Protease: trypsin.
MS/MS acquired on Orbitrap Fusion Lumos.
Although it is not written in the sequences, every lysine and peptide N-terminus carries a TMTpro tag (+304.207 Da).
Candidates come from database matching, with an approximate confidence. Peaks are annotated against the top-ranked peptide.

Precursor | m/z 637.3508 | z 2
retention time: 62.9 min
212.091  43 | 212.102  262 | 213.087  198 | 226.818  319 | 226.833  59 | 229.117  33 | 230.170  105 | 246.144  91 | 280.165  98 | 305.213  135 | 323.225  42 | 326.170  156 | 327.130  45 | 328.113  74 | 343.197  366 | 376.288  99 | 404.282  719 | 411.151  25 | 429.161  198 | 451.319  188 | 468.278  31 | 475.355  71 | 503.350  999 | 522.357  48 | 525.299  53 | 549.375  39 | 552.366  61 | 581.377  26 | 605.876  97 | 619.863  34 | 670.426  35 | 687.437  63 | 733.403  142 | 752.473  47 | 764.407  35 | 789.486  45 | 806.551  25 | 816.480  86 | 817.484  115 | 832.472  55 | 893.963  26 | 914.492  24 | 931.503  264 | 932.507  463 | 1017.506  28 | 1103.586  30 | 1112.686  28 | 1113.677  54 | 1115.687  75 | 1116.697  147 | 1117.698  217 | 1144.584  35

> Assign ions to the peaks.
y2 +NL 246.144; y3 +P 343.197; b1 +V 404.282; b2 +V 503.350; b4 +PS 687.437; b5 +E 816.480; b6 +D 931.503; y2-NH3 229.117; y3-NH3 326.170; a1 376.288; a2 475.355; int PN 212.102; int DP 213.087; int DPN 327.130; int PSED 429.161; tag ion 305.213

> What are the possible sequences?
* VVPSEDPNL: secure

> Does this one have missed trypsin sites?
No missed cleavages.

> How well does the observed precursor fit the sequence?
Calculated m/z: 637.3516; error: -1.2 ppm.